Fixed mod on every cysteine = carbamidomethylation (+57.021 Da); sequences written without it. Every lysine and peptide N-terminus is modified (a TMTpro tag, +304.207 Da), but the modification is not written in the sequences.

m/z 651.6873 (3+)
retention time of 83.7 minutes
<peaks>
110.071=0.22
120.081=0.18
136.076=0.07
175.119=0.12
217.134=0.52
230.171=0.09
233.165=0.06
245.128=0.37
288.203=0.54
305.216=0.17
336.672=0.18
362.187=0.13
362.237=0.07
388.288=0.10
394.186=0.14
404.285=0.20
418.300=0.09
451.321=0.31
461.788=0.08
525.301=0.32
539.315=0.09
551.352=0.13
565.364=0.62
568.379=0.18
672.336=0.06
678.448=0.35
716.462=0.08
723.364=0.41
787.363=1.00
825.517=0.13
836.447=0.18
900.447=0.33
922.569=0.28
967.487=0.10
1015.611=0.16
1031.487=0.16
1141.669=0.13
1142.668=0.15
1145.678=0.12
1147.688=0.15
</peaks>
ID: GYM(ox)DLMPFINK
Estimated probability: 0.99
Modified residues: oxidation on M3
Molecular formula: C77[13C]14H143N15[15N]4O23S2
Monoisotopic mass: 1952.0397 Da
Cleavages seen: 10 of 10
Species: Homo sapiens
Observed mass: 1952.040 Da
Residues the ladder does not order: none
Peaks accounted for:
120.081  imm. F
136.076  imm. Y
217.134  int(PF-28)
245.128  int(PF)
305.216  intact tag
362.237  b1
451.321  y1
461.788  y5^2
525.301  b2
565.364  y2
672.336  b3
678.448  y3
723.364  b4-64
787.363  b4
825.517  y4
836.447  b5-64
900.447  b5
922.569  y5
967.487  b6-64
1031.487  b6

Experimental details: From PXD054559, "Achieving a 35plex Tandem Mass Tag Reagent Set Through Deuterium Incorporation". Sample: Homo sapiens. Sample conditions: material: cells. Proteins were subjected to digestion with trypsin. Fragmentation mode: HCD.